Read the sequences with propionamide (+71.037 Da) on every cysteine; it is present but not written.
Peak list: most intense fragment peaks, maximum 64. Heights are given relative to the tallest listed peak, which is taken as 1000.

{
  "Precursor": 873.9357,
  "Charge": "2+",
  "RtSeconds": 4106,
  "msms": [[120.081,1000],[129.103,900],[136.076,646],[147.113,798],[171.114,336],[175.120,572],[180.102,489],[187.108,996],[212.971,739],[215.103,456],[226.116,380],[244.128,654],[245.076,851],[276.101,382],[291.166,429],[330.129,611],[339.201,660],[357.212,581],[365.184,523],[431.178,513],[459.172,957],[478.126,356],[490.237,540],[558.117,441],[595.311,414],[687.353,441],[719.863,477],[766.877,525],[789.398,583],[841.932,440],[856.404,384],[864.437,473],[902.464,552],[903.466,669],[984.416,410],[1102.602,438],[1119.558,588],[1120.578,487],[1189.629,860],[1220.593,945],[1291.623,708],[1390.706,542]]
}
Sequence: DVDEVSSLLHTSVMSK (prob. 0.99)
Modified residues: none
Chemical formula: C73H123N19O28S
Mass error: +3.6 ppm
Bond coverage: 9 of 15
Protein: T-complex protein 1 subunit theta (CCT8, Q3ZCI9)
Species: Bos taurus
Precursor neutral mass: 1745.857 Da
Order taken from the database: D1-V2, S7-L8, H10-V13, M14-S15
Interpreted peaks: {"187.108": "a2", "459.172": "b4", "129.103": "y1-18", "1189.629": "y11", "147.113": "y1", "330.129": "b3", "789.398": "y7", "902.464": "y8", "766.877": "y14^2", "365.184": "y3", "431.178": "a4", "215.103": "b2", "1102.602": "y10", "595.311": "y11^2"}

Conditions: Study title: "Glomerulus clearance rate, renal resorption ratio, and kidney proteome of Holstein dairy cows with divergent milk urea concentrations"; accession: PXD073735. Species: Bos taurus. Proteolysis was carried out with trypsin. Note that the instrument was Q Exactive HF.